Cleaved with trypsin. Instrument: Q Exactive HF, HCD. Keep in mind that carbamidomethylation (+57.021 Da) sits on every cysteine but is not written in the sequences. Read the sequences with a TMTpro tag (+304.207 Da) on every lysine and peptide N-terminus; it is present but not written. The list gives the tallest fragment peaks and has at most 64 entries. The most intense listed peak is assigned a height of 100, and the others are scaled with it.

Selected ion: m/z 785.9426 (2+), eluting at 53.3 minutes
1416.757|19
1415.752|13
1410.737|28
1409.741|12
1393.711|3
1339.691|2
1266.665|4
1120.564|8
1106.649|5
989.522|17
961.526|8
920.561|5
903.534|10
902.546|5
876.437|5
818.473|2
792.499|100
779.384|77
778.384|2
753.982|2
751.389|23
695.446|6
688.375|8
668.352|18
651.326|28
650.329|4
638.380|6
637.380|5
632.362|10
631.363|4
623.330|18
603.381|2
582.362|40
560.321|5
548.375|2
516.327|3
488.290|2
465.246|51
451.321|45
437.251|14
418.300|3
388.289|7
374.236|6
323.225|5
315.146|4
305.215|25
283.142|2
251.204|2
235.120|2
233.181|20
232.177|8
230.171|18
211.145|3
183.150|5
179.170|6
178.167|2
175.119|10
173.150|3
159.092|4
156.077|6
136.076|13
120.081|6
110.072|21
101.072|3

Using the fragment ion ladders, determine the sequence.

Given a precursor m/z of 785.9426 and a charge of 2+, the neutral mass equals 1569.871 Da.

From the C-terminus, the y series, with water plus one proton (19.018) as its origin:
y1 451.321: +432.303 = K(+304.21)
y2 582.362: +131.041 = M
y3 695.446: +113.084 = L/I
y4 792.499: +97.053 = P
y5 920.561: +128.062 = Q
Remaining mass between the last y ion and MH+: 650.32 = possibly C(+57.02) + W, after taking off the terminal +304.21

The b-ion series, read from the N-terminus, with a start of 1.007 (one proton):
b1 465.246: +464.239 = C(+57.02) with the terminal +304.21
b2 651.326: +186.080 = W
b3 779.384: +128.058 = Q
b4 876.437: +97.053 = P
b5 989.522: +113.085 = L/I
b6 1120.564: +131.042 = M
MH+ - H2O - last b ion: 432.30 = K(+304.21)

The matching sequence is CWQPIMK, which has a calculated mass of 1569.866 Da. These steps cannot tell L from I.

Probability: 99%
Labelled peaks:
451.321 y1 +K
582.362 y2 +M
695.446 y3 +I
792.499 y4 +P
920.561 y5 +Q
465.246 b1 +C
651.326 b2 +W
779.384 b3 +Q
876.437 b4 +P
989.522 b5 +I
1120.564 b6 +M
903.534 y5-NH3
437.251 a1
623.330 a2
751.389 a3
961.526 a5
183.150 internal PI-CO
211.145 internal PI
315.146 internal WQ
101.072 Q immonium
159.092 W immonium
305.215 tag ion